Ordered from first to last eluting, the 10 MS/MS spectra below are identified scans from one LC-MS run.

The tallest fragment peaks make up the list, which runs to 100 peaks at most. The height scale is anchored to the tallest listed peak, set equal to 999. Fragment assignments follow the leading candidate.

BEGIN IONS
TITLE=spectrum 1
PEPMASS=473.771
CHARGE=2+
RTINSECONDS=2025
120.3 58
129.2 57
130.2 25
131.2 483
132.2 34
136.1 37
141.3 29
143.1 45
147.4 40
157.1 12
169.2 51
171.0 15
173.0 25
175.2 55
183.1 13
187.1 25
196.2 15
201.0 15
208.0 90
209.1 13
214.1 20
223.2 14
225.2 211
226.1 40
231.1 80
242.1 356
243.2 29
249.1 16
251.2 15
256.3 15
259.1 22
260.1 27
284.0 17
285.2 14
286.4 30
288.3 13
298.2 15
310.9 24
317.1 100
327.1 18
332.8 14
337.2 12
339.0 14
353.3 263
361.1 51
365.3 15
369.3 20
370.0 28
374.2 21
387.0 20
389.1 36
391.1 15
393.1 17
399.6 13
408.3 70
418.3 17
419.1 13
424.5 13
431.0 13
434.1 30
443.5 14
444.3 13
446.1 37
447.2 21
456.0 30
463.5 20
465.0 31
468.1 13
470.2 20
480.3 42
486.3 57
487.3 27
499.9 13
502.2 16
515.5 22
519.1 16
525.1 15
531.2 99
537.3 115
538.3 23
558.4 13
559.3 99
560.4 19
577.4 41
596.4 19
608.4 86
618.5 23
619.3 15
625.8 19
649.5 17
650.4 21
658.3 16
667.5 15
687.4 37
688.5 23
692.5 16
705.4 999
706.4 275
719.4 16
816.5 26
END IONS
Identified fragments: y1-H2O 129.2, immonium Y 136.1, b2-NH3 225.2, b2 242.1, y2 260.1, y3 317.1, y7^2 353.3, y4 480.3, y5 537.3, y5 isotope 538.3, y6 608.4, b7 687.4, y7 705.4, y7 isotope 706.4, y8-NH3 816.5
Peptide candidates:
  LQPAGYGLK (confidence 99%)
Calculated mass: 945.5284 Da | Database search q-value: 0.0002 | Precursor neutral mass: 945.527 Da

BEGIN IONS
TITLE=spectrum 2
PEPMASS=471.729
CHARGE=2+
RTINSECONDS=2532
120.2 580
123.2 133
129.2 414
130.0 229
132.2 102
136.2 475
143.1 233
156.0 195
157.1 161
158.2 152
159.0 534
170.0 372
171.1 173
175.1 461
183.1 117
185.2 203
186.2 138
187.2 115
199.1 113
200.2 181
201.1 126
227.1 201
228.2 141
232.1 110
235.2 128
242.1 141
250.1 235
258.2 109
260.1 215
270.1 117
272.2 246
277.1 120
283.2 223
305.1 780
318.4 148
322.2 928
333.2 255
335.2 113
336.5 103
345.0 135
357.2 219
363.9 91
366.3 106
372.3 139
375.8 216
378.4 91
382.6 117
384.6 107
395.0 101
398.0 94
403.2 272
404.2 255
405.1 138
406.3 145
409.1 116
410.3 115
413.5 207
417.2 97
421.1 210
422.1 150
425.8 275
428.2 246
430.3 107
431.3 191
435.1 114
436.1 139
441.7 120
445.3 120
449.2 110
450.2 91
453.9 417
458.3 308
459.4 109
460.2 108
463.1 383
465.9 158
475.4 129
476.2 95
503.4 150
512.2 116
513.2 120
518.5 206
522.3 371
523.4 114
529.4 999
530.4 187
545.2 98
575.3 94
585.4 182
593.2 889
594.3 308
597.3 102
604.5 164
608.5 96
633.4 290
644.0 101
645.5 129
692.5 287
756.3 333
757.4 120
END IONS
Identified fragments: immonium Y 136.2, y1 175.1, y2 or a2 322.2, b3-H2O 403.2, y3 409.1, b3 421.1, parent-H2O^2 463.1, y4 522.3, y4 isotope 523.4, y5 593.2, y5 isotope 594.3, y6 756.3, y6 isotope 757.4
Peptide candidates:
  WYALSM[Oxidation]R (confidence 99%)
Calculated mass: 941.4429 Da | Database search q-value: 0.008 | Precursor neutral mass: 941.443 Da

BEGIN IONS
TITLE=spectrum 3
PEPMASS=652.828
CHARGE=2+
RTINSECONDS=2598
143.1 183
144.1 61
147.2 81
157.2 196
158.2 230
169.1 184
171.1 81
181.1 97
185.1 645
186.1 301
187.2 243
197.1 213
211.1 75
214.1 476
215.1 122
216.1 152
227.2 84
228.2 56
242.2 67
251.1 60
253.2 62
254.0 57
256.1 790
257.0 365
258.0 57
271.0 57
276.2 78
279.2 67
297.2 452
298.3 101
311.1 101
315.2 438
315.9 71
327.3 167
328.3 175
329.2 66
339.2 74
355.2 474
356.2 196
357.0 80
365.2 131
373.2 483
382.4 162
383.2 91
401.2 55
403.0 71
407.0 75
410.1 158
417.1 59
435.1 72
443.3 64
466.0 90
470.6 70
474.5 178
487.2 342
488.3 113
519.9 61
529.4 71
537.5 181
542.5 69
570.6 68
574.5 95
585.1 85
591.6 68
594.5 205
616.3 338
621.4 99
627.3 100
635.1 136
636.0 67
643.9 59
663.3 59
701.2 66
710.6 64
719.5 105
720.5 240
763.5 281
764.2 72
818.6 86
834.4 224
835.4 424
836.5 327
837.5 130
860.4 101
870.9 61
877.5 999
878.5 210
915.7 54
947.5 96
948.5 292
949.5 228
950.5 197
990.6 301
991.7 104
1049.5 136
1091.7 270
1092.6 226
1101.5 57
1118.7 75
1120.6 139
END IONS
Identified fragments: y1 147.2, b2-NH3 197.1, b2 214.1, y2 276.2, b3-H2O 297.2, b3 315.2, y3 373.2, y6^2 382.4, b4-H2O 410.1, y4 487.2, y4 isotope 488.3, b5 542.5, y5 616.3, parent-H2O^2 643.9, y6 763.5, y7-NH3 860.4, y7 877.5, y7 isotope 878.5, y8 990.6, y8 isotope 991.7, y9 1091.7, y9 isotope 1092.6
Peptide candidates:
  VNTINFENPEK (confidence 99%)
Calculated mass: 1303.6408 Da | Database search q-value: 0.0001 | Precursor neutral mass: 1303.641 Da

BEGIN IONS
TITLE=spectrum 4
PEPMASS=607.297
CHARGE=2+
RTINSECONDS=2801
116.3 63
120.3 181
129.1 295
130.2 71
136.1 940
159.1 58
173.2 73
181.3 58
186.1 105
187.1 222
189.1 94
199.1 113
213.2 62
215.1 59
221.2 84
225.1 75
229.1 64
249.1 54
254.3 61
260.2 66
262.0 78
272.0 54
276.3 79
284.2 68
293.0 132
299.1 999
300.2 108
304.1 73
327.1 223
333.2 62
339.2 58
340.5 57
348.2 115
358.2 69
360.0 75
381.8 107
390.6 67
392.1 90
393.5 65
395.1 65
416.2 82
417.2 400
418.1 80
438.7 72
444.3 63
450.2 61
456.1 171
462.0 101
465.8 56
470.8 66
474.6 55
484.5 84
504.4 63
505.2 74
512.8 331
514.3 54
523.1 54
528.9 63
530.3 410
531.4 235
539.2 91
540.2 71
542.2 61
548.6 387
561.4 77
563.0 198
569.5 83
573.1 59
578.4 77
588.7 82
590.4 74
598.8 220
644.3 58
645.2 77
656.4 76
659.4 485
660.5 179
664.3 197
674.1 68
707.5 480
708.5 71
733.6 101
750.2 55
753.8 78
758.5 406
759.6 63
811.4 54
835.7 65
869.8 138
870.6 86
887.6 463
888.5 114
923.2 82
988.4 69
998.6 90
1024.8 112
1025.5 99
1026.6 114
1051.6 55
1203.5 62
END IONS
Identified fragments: y2-NH3 215.1, a2 299.1, b2 327.1, y4 360.0, y5 417.2, y5 isotope 418.1, b3 456.1, y6 530.3, y7 659.4, y7 isotope 660.5, y8 758.5, y8 isotope 759.6, y9 887.6, y9 isotope 888.5
Peptide candidates:
  YYEVELGAGGR (confidence 99%)
Calculated mass: 1212.5775 Da | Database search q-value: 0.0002 | Precursor neutral mass: 1212.579 Da

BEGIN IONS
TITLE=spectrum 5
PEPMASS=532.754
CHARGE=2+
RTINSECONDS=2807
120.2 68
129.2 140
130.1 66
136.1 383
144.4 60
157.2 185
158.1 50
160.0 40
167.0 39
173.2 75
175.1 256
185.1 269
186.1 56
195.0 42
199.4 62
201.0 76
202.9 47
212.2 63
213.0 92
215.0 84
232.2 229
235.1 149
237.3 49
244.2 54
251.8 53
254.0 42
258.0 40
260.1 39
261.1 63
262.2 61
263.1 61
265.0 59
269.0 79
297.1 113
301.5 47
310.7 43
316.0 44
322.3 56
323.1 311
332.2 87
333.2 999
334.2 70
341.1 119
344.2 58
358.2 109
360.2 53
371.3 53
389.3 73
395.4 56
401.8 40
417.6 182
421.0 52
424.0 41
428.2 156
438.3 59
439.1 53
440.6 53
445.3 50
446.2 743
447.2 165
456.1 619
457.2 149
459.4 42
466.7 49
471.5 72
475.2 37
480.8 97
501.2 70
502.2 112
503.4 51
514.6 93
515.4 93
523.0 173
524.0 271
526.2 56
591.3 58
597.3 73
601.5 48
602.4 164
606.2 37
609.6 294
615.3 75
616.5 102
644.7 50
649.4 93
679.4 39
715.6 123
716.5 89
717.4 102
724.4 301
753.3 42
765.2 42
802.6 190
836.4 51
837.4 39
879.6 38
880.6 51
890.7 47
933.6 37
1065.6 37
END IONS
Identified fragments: immonium Y 136.1, y1-H2O 157.2, y1 175.1, a2 185.1, b2-H2O 195.0, b2 213.0, y2 232.2, b3-H2O 323.1, y3 333.2, b3 341.1, a4 or y4-H2O 428.2, y4 446.2, y4 isotope 447.2, b4 456.1, b4 isotope 457.2, parent-H2O^2 524.0, y6 724.4
Peptide candidates:
  [Gln->pyro-Glu]-QTQDYITGR (confidence 99%)
Calculated mass: 1063.4934 Da | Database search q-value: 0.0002 | Precursor neutral mass: 1063.493 Da

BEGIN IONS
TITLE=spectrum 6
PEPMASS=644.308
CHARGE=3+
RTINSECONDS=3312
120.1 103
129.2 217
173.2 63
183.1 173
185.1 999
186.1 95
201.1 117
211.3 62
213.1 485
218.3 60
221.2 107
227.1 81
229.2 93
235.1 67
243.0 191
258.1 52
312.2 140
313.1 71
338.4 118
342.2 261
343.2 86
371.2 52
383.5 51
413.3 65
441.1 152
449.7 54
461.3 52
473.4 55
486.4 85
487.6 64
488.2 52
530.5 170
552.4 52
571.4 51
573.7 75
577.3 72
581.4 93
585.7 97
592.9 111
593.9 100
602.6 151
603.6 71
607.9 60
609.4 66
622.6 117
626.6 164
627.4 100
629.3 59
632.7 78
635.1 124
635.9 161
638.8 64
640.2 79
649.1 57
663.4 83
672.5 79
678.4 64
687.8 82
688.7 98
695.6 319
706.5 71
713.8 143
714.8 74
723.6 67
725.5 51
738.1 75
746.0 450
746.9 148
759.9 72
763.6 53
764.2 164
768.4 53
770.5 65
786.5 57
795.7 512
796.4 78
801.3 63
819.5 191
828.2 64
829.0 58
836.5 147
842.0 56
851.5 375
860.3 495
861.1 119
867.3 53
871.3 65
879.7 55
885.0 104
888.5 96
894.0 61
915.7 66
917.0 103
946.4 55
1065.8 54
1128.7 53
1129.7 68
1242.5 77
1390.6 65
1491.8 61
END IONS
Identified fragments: immonium F 120.1, y1-H2O 129.2, a2 185.1, b2 213.1, b4^2 221.2, y2-H2O 258.1, b3 342.2, b4 441.1, y7^2 449.7, y11^2 695.6, y12^2 746.0, y13^2 795.7, b14-H2O^2 819.5, y14^2 860.3, y10 1242.5
Peptide candidates:
  VLEVTFNDDEKAM[Oxidation]FEK (confidence 99%)
Calculated mass: 1929.9030 Da | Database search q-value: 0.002 | Precursor neutral mass: 1929.902 Da

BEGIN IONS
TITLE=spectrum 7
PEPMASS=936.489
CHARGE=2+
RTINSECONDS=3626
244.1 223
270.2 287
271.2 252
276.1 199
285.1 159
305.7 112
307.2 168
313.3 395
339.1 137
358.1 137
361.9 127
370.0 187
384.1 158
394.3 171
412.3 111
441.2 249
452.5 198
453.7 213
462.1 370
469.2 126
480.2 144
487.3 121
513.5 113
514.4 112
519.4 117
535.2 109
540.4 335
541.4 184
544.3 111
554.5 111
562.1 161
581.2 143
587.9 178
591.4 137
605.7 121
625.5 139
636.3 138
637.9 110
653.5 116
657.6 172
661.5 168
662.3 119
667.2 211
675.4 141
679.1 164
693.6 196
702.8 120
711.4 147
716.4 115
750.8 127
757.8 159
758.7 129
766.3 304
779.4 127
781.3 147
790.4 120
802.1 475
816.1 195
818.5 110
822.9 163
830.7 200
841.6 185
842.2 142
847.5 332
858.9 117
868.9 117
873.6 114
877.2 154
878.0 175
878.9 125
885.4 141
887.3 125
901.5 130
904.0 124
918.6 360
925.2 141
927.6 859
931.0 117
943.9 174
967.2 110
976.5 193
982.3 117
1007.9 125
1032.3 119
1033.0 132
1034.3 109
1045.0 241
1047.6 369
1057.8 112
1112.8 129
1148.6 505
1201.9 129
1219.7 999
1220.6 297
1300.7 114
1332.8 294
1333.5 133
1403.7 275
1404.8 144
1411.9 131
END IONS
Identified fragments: b3 270.2, y2 276.1, a4 313.3, y4 462.1, b5 469.2, b6 540.4, y5 591.4, a7 625.5, b7 653.5, y15^2 766.3, y7 790.4, y16^2 802.1, y8 847.5, y18^2 887.3, parent-H2O^2 927.6, y9 976.5, y10 1047.6, y11 1148.6, y12 1219.7, y12 isotope 1220.6, y13 1332.8, y14 1403.7, y14 isotope 1404.8
Peptide candidates:
  VGLAQAIATAEGKAEGEEK (confidence 99%)
Calculated mass: 1870.9636 Da | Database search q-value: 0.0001 | Precursor neutral mass: 1870.963 Da

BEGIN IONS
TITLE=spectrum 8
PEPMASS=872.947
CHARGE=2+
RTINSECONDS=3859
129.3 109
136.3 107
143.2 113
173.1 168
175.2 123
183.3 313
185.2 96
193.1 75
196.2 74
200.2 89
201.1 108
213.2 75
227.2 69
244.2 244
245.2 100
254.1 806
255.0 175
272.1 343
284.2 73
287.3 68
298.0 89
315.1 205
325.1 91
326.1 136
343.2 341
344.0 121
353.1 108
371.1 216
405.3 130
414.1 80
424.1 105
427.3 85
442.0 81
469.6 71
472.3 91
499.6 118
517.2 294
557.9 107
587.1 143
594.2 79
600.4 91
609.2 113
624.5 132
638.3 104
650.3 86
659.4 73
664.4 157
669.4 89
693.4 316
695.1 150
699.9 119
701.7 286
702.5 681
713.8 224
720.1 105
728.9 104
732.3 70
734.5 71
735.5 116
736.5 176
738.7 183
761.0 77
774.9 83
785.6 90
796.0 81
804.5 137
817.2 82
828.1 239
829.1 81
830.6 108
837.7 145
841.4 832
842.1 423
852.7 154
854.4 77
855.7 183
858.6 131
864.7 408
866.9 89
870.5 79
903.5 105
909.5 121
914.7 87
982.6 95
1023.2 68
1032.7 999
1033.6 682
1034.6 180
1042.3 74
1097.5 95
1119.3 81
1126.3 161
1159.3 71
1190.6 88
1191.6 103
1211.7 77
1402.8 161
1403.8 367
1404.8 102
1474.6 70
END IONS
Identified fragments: a2 173.1, y1 175.2, b2-H2O 183.3, b2 201.1, a3 244.2, b3-H2O 254.1, b3 272.1, a4 or y3-H2O 315.1, b4-H2O 325.1, b4 343.2, y5 517.2, b7-H2O 594.2, y6 664.4, y7 735.5, y10 1032.7, y10 isotope 1033.6, y12 1190.6, y14 1402.8
Peptide candidates:
  VTAAPDGTPEAAFLASAR (confidence 99%)
Calculated mass: 1743.8792 Da | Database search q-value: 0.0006 | Precursor neutral mass: 1743.879 Da

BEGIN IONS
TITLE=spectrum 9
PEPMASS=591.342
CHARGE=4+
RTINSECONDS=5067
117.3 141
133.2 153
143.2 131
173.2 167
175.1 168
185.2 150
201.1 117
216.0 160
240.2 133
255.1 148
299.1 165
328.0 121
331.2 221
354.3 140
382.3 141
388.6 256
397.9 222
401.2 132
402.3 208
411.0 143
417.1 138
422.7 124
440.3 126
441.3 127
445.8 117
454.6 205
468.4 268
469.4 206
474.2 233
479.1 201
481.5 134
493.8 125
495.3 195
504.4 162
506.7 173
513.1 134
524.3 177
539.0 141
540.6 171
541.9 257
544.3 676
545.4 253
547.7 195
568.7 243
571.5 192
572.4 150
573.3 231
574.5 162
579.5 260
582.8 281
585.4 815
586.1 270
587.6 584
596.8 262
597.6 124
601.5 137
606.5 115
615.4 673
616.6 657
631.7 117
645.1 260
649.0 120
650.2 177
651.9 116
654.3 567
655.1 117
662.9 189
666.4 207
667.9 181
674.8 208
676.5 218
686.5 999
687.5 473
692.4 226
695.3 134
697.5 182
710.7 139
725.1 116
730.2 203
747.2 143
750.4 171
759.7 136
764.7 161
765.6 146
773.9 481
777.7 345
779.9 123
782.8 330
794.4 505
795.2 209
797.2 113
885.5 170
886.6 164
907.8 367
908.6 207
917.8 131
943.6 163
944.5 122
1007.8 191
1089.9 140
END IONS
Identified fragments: y2-NH3 201.1, y3 331.2, b7^2 397.9, y4 402.3, y6 544.3, y6 isotope 545.4, y14^2 586.1, y7 615.4, b13^2 654.3, y8 686.5, y8 isotope 687.5, b6 695.3, b14^2 710.7, b16-H2O^2 or b16-NH3^2 773.9, b16^2 782.8, b7 794.4, b7 isotope 795.2, y10 886.6, y11 943.6, y11 isotope 944.5
Peptide candidates:
  QAERPLVIVGEGGLGSLAAAAALAK (confidence 99%)
Calculated mass: 2361.3380 Da | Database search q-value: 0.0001 | Precursor neutral mass: 2361.339 Da

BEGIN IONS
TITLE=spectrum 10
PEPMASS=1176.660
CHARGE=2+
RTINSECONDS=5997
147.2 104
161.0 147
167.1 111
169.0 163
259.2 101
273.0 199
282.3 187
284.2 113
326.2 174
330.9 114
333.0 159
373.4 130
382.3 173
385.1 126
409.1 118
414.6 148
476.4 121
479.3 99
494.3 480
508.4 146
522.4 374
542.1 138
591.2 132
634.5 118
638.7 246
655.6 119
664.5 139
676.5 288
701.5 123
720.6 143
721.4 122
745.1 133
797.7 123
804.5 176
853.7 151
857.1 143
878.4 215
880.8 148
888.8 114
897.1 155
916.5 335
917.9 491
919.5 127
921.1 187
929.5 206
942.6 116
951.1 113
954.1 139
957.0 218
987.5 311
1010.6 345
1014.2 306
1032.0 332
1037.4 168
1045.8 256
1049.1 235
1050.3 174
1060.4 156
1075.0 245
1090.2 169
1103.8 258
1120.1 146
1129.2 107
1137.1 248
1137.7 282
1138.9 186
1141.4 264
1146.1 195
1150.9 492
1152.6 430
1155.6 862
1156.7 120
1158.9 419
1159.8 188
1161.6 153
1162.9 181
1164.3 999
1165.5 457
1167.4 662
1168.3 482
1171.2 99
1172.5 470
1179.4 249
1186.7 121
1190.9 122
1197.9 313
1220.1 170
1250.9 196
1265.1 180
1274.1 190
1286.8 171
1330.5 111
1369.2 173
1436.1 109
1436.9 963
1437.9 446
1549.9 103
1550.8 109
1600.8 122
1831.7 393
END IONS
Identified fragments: b3 326.2, a5 494.3, b5 522.4, a9 888.8, b9 916.5, y9 987.5, y20^2 1014.2, y11-H2O 1137.7, y11 1155.6, y11 isotope 1156.7, parent-H2O^2 1167.4, b12 1197.9, y14 1436.9, y14 isotope 1437.9, y15 1549.9, y15 isotope 1550.8
Peptide candidates:
  LPDPVPALIPALPAGPC[Carbamidomethyl]TVNAIR (confidence 90%)
Calculated mass: 2351.3035 Da | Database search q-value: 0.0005 | Precursor neutral mass: 2351.305 Da

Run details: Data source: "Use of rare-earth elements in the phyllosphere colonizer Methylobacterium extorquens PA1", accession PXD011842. Sample from Methylorubrum extorquens PA1. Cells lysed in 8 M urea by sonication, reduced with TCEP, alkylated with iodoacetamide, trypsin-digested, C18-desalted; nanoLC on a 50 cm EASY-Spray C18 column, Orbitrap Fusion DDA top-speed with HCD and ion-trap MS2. Sample conditions: strain: PA1; material: bacterial cells; setting: in planta (Arabidopsis thaliana phyllosphere). Cleavage enzyme: trypsin. Acquired on Orbitrap Fusion with HCD. The fragment scans are low resolution (about ±0.5 m/z).